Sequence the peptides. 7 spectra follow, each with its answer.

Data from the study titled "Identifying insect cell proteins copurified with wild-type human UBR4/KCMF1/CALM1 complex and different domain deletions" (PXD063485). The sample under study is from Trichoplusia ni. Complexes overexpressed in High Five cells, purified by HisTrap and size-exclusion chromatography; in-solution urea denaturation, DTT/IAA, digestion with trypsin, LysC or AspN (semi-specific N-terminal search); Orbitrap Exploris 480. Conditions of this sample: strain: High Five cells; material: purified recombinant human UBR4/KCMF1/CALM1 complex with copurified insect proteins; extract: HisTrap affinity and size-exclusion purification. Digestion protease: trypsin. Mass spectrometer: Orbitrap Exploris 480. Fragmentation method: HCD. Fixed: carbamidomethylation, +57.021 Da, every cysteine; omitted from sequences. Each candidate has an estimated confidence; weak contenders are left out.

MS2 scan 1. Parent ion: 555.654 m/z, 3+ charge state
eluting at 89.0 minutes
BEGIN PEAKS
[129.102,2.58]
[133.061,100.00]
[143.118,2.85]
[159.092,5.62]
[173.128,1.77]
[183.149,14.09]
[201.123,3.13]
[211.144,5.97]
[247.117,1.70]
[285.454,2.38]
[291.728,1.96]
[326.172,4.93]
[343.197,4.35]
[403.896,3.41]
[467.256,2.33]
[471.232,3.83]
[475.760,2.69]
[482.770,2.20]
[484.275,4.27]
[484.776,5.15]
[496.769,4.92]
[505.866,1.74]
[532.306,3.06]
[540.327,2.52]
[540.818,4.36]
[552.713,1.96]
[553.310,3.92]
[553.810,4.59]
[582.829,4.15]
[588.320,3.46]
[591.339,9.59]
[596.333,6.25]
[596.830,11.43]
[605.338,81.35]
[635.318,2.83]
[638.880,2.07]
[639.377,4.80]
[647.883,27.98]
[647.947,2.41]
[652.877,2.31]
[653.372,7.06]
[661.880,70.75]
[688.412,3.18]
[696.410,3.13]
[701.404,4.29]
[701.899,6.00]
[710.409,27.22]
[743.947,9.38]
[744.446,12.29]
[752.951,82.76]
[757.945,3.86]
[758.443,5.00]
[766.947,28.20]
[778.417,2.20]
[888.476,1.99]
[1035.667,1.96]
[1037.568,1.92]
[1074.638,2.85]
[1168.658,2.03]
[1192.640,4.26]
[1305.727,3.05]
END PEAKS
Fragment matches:
y(1)+	133.061
y(3)+	343.197
y(8)++	484.776
b(4)+	471.232
b(8)++	484.275
b(9)++	540.818
b(10)++	605.338
b(11)++	661.880
b(12)++	710.409
b(13)++	766.947
y(3)-NH3+	326.172
b(8)-NH3++	475.760
b(9)-NH3++	532.306
b(10)-NH3+	1192.640
b(10)-H2O++	596.333
b(10)-NH3++	596.830
b(11)-NH3+	1305.727
b(11)-H2O++	652.877
b(11)-NH3++	653.372
b(12)-H2O++	701.404
b(12)-NH3++	701.899
b(13)-H2O++	757.945
int(LP-CO)	183.149
int(LP)	211.144
b(13)-H2O++ 13C	758.443
Match: QARDILNRIELPIN, 0.99

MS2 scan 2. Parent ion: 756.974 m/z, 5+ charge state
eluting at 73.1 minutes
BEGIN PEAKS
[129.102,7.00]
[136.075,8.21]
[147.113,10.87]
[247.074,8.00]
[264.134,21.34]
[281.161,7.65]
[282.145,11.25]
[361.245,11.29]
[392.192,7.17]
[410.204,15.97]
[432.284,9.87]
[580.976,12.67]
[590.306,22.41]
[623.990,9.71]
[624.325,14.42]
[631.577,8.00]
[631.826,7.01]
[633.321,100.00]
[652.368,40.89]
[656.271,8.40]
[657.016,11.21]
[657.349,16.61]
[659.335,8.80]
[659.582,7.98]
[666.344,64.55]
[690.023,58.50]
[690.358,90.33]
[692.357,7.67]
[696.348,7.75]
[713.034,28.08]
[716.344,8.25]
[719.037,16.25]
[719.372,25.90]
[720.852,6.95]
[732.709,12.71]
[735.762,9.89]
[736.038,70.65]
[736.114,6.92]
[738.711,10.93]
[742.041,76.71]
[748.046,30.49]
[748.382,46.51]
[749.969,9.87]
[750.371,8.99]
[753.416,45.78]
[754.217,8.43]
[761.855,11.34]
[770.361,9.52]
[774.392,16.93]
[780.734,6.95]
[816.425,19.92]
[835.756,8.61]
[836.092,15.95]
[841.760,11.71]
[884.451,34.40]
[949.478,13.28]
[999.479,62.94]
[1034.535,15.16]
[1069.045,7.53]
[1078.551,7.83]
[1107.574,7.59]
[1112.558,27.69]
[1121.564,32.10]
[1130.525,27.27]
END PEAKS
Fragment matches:
y(1)+	147.113
y(3)+	361.245
y(4)+	432.284
y(6)+	652.368
y(7)+	753.416
y(8)+	884.451
y(9)+	999.479
y(10)+	1130.525
y(14)++	770.361
b(15)++	816.425
b(16)+++	590.306
b(17)++	949.478
b(17)+++	633.321
b(18)+++	666.344
b(19)++	1034.535
b(19)+++	690.023
b(20)+++	719.037
b(21)++	1121.564
b(21)+++	748.046
b(24)+++	841.760
y(1)-H2O+	129.102
y(14)-NH3++	761.855
b(20)-H2O++	1069.045
b(21)-H2O++	1112.558
int(MD)	247.074
int(SPP-H2O)	264.134
int(SPP)	282.145
int(PPSQ)	410.204
int(PPSQMD)	656.271
imm. Y	136.075
b(19)+++ 13C	690.358
b(20)+++ 13C	719.372
b(21)+++ 13C	748.382
Match: IPELQRRTSTSSFAGHEVASSPPSQMDMTGYATLK, 0.90

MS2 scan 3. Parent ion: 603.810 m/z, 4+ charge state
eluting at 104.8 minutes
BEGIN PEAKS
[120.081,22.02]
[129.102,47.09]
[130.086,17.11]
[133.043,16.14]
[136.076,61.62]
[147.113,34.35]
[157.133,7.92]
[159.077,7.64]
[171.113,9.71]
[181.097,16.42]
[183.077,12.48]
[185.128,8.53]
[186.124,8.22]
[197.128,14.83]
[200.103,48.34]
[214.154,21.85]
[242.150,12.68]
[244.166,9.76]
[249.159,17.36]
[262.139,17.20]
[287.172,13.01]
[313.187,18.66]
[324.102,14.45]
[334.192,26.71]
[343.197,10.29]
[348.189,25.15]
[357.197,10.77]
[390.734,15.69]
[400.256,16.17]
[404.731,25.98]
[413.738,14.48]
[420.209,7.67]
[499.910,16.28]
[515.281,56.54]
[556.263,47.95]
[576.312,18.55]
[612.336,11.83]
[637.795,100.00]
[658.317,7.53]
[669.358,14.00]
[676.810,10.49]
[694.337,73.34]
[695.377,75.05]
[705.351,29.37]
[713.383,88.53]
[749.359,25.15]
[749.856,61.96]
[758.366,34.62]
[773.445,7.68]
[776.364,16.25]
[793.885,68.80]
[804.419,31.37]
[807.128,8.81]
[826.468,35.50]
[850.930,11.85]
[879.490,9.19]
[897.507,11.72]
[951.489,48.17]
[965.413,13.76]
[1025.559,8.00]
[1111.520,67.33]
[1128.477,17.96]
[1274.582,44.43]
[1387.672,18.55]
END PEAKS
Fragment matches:
y(1)+	147.113
y(2)+	262.139
y(4)+	420.209
y(5)+	576.312
y(6)+	705.351
y(7)+	804.419
y(8)+	951.489
y(9)+	1111.520
y(9)++	556.263
y(10)+	1274.582
y(10)++	637.795
y(11)+	1387.672
y(11)++	694.337
y(12)++	758.366
y(13)++	793.885
b(2)+	159.077
b(3)+	287.172
b(4)+	400.256
b(5)+	515.281
b(6)+	612.336
b(7)+	713.383
b(7)++	357.197
b(8)+	826.468
b(8)++	413.738
b(9)+	897.507
b(10)+	1025.559
y(1)-H2O+	129.102
y(1)-NH3+	130.086
y(12)-H2O++	749.359
y(12)-NH3++	749.856
b(7)-H2O+	695.377
b(7)-H2O++	348.189
b(8)-H2O++	404.731
b(9)-H2O+	879.490
int(LA-CO)	157.133
int(LA)	185.128
int(GK)	186.124
int(AQ)	200.103
int(QL-CO)	214.154
int(QL)	242.150
int(LAQ)	313.187
int(YC)	324.102
imm. F	120.081
imm. C(cam)	133.043
imm. Y	136.076
Match: TGKIDPTLAQLYCFVERSADK, 0.99

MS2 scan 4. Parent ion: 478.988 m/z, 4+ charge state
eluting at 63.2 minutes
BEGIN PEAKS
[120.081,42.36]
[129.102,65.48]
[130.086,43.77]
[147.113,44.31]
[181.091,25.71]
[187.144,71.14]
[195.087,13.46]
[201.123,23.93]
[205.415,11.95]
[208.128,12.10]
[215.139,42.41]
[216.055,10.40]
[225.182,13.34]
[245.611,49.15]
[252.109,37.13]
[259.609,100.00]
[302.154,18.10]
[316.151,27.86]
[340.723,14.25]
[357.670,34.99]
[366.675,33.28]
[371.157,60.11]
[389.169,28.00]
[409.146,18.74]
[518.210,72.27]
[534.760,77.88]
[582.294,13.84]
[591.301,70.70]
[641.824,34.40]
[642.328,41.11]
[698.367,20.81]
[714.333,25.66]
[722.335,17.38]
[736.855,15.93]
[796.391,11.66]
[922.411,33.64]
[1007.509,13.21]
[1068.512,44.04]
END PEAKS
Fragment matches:
y(1)+	147.113
y(9)+	1068.512
y(9)++	534.760
y(10)++	591.301
y(11)++	641.824
y(12)++	698.367
b(2)+	252.109
b(3)+	389.169
b(3)++	195.087
b(4)+	518.210
b(4)++	259.609
b(5)++	316.151
b(6)++	366.675
y(1)-H2O+	129.102
y(1)-NH3+	130.086
y(10)-H2O++	582.294
b(3)-H2O+	371.157
b(6)-H2O+	714.333
b(6)-H2O++	357.670
b(13)-H2O++	736.855
int(LT-CO)	187.144
int(LT)	215.139
imm. F	120.081
y(11)++ 13C	642.328
Match: HNHELTLAEMRASFEK, 0.90

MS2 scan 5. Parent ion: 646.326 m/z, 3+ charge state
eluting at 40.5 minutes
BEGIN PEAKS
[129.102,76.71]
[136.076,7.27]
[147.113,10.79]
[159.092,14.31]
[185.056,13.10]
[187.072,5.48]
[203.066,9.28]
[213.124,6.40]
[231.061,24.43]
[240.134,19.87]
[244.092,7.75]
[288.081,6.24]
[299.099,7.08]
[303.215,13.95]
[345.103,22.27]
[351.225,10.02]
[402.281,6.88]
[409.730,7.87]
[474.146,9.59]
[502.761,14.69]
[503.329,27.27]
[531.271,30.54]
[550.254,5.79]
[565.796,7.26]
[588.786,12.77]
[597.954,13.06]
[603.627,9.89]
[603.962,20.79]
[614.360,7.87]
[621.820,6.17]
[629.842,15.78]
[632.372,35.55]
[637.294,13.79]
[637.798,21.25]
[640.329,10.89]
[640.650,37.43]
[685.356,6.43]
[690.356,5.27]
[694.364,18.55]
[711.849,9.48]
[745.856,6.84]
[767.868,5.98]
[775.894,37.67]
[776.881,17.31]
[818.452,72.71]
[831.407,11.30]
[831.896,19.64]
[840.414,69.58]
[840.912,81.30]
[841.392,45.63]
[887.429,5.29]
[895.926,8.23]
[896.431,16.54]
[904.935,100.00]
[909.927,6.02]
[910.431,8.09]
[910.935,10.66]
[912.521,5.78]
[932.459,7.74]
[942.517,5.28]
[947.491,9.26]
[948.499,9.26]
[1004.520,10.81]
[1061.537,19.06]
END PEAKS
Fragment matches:
y(1)+	147.113
y(2)+	303.215
y(5)++	351.225
y(10)++	629.842
y(11)++	694.364
y(12)++	775.894
y(13)++	840.414
y(14)++	904.935
y(14)+++	603.627
b(4)+	550.254
b(14)++	895.926
y(1)-H2O+	129.102
y(11)-H2O++	685.356
y(13)-H2O++	831.407
y(13)-NH3++	831.896
y(14)-NH3++	896.431
b(2)-H2O+	240.134
b(14)-NH3++	887.429
precursor-H2O+++	640.329
precursor-NH3+++	640.650
imm. Y	136.076
y(14)+++ 13C	603.962
y(13)++ 13C	840.912
Match: KEEYEAEVEEERLRK, 0.99

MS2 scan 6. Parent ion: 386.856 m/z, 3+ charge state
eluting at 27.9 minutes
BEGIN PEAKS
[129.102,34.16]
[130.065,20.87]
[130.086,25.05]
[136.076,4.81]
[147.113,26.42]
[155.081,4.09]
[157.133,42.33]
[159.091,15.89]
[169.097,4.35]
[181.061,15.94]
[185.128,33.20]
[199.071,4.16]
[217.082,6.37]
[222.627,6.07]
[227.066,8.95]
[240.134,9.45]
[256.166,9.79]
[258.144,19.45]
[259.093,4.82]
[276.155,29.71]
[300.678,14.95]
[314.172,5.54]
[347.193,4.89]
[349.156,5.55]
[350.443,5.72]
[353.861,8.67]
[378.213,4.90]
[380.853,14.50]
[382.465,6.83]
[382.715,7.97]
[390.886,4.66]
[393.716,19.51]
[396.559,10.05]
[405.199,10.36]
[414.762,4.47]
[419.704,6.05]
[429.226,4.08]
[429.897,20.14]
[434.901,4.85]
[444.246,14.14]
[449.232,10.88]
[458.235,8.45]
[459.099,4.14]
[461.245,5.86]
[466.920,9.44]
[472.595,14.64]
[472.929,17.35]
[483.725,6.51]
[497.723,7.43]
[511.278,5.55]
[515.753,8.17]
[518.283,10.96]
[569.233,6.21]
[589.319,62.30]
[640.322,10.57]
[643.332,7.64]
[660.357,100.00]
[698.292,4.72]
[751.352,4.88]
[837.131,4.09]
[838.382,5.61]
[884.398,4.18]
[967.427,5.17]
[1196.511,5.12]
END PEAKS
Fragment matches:
y(1)+	147.113
y(2)+	276.155
y(3)+	347.193
y(4)+	444.246
y(4)++	222.627
y(5)++	300.678
y(6)++	393.716
y(7)++	458.235
y(8)++	515.753
y(1)-H2O+	129.102
y(1)-NH3+	130.086
y(2)-H2O+	258.144
y(7)-H2O++	449.232
b(2)-NH3+	227.066
b(5)-NH3+	698.292
b(5)-H2O++	349.156
b(8)-H2O++	497.723
precursor-H2O+++	380.853
int(WRPA)	511.278
imm. W	159.091
Match: QDEWRPAEK, 0.99

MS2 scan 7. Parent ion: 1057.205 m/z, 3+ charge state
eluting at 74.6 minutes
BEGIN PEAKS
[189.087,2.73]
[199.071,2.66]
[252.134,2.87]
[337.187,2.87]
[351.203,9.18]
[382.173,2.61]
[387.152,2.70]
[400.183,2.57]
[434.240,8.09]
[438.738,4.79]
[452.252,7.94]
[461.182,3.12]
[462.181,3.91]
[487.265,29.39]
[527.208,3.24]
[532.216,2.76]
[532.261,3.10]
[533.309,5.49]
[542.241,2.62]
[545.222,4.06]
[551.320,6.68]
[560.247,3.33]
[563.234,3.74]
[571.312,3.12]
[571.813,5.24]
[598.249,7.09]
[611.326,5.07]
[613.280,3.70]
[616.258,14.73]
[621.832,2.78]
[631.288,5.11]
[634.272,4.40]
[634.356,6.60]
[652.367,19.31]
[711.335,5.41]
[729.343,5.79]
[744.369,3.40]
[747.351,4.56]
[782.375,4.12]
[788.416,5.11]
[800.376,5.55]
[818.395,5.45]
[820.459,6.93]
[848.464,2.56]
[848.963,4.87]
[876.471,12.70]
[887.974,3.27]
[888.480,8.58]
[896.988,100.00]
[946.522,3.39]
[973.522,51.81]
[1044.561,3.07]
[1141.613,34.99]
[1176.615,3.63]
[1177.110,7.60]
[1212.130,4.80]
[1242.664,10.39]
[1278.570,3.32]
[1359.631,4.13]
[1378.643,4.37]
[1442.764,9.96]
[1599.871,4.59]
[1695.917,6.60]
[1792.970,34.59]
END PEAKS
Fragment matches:
y(5)+	611.326
y(8)+	876.471
y(8)++	438.738
y(9)+	973.522
y(9)++	487.265
y(10)+	1044.561
y(11)+	1141.613
y(11)++	571.312
y(12)+	1242.664
y(12)++	621.832
y(14)+	1442.764
y(17)+	1695.917
y(17)++	848.464
y(18)+	1792.970
y(18)++	896.988
y(19)++	946.522
y(24)++	1176.615
y(25)++	1212.130
b(5)+	462.181
b(6)+	563.234
b(7)+	634.272
b(8)+	747.351
b(9)+	818.395
b(14)+	1278.570
y(18)-H2O++	887.974
y(18)-NH3++	888.480
b(2)-H2O+	199.071
b(4)-H2O+	387.152
b(6)-H2O+	545.222
b(7)-H2O+	616.258
b(8)-H2O+	729.343
b(9)-H2O+	800.376
b(15)-H2O+	1359.631
a(2)+	189.087
int(PPG)	252.134
int(VPPG)	351.203
int(PPGVT)	452.252
int(PPGVTV)	551.320
y(17)++ 13C	848.963
y(24)++ 13C	1177.110
Match: DTSTGTALAGSGCVVPPGVTVTPAPPPAHQQAK, 0.90